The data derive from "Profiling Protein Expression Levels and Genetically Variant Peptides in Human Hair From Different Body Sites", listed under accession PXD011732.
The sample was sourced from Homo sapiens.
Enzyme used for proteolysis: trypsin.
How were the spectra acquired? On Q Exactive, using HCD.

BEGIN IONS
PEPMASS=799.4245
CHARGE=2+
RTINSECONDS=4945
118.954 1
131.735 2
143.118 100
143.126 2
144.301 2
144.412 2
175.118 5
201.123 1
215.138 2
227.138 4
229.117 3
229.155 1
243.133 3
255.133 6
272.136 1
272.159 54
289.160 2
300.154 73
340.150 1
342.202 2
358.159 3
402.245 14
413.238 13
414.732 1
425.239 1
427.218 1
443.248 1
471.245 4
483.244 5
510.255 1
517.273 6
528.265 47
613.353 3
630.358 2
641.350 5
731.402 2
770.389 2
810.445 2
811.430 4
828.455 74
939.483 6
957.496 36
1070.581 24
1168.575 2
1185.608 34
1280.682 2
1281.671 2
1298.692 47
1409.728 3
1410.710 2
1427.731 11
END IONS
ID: [+57.0215]-IELDIEPTIDLNR - 85% / anything else - 15%
Mods: carbamidomethylation on the N-terminus | Formula: C69H116N18O25 | Calculated monoisotopic mass: 1596.8359 Da | Precursor mass error: -0.9 ppm | Intensity explained: 96% | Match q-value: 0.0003 | Measured neutral mass: 1596.834 Da | Residues whose order the peaks leave open: none
Explained peaks: 143.118: a1, 175.118: y1, 201.123: internal-LD-CO, 215.138: internal-TI, 229.117: internal-LD, 243.133: internal-EL, 272.136: y2-NH3, 272.159: a2, 289.160: y2, 300.154: b2, 340.150: internal-ELD-H2O, 342.202: internal-LDI, 358.159: internal-ELD, 402.245: y3, 413.238: b3, 414.732: y7++, 427.218: internal-PTID, 443.248: internal-TIDL, 471.245: internal-ELDI, 510.255: b4-H2O, 517.273: y4, 528.265: b4, 613.353: a5, 630.358: y5, 641.350: b5, 731.402: y6, 770.389: b6, 810.445: y7-H2O, 811.430: y7-NH3, 828.455: y7, 939.483: y8-H2O, 957.496: y8, 1070.581: y9, 1168.575: y10-NH3, 1185.608: y10, 1280.682: y11-H2O, 1281.671: y11-NH3, 1298.692: y11, 1409.728: y12-H2O, 1410.710: y12-NH3, 1427.731: y12